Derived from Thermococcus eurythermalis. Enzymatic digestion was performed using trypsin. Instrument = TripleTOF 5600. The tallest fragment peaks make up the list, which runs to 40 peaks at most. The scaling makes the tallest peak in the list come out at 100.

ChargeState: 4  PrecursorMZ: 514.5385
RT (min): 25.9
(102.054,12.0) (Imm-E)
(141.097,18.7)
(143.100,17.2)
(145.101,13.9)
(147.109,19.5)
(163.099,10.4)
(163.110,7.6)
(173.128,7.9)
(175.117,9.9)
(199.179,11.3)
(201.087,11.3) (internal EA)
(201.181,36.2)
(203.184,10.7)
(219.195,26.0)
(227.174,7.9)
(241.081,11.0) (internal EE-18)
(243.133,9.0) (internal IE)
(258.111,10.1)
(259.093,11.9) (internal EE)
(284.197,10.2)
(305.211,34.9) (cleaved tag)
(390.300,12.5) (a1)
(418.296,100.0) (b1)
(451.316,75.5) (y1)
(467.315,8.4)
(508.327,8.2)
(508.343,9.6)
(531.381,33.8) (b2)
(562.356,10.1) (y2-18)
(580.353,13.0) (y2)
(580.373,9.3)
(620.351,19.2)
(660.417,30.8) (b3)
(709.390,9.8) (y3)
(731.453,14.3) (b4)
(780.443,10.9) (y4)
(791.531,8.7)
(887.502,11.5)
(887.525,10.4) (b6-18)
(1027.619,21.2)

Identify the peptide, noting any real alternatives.
[iTRAQ8plex]-IIEASSLQEAEEK[iTRAQ8plex], very high, 99%

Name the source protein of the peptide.
Uncharacterized protein (TEU_04925, A0A097QTC1), residues 20 to 32.